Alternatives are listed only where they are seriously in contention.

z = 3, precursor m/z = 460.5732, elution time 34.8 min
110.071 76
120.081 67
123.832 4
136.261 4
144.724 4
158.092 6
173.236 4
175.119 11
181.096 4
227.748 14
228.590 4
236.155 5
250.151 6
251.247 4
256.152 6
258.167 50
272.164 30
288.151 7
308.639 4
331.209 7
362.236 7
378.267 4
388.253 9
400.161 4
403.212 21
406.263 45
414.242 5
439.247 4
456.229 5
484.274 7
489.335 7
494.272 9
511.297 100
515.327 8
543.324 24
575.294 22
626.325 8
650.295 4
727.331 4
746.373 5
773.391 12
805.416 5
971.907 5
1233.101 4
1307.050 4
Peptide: [TMTpro]-THFDPM[Oxidation]GVR
Match probability: 95%
Chemical formula: C54[13C]7H95N15[15N]2O17S
Calculated monoisotopic mass: 1378.6988 Da
Error: -0.8 ppm
Matched intensity: 71%
Backbone bonds with an ion: 5 of 8
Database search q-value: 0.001
Protein: tRNA (guanine(27)-N(2))-dimethyltransferase (TRMT1L, Q7Z2T5)
Species: Homo sapiens
Neutral mass: 1378.698 Da
Residues the ladder does not order: F3-D4, P5-M6, G7-V8
Ion assignments:
511.30	y5-CH4SO
110.07	H immonium
120.08	F immonium
406.26	b1
272.16	b2^2+
543.32	b2
575.29	y5
403.21	b4^2+
773.39	y7-CH4SO
175.12	y1
626.33	y6-CH4SO
515.33	a2
331.21	y3
288.15	y5^2+
158.09	y1-NH3
256.15	y5-CH4SO^2+
805.42	b4
378.27	a1
400.16	int. HFD

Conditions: Sample organism: Homo sapiens. The study extends TMTpro isobaric tagging to a 35-plex set by adding deuterium-containing reporter variants, normalising non-deuterated and deuterated channels as separate sub-plexes joined by a bridge channel. The approach was applied to compare protein expression between human cell lines and to a cysteine chemoproteomics experiment for compounds binding Pin1 cysteine-113. Proteins were proteolysed with trypsin. Fragmentation by HCD.